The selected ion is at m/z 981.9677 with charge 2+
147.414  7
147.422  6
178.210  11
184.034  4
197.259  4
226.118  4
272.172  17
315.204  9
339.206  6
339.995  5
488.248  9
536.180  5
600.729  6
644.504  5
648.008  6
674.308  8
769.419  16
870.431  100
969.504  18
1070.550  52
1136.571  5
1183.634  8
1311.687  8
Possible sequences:
  TAMSNM(+15.99)QITVPVADSEPR, low, 45%
  TAM(+15.99)SNMQITVPVADSEPR, low, 45%
From protein: E3 ubiquitin-protein ligase RBBP6 isoform X1 (LOC113491973, A0A7E5V9P8); Position in protein: 1425-1442; Species: Trichoplusia ni; Observed mass: 1961.921 Da
Annotated peaks for the leading candidate:
ion	m/z
y8	870.431
y10	1070.550
y9	969.504
y2	272.172
y4	488.248
y6	674.308
y11	1183.634
y12	1311.687

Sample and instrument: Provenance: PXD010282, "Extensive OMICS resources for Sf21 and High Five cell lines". The study covers Spodoptera frugiperda and Trichoplusia ni. The sample: strain: High Five; material: cells; extract: tryptic peptides, high pH reversed-phase prefractionated; method: MaxQuant Andromeda peak list, HCD FTMS. Cleavage enzyme: trypsin. Processing: isotope clusters collapsed and converted to charge 1; other peaks left as measured.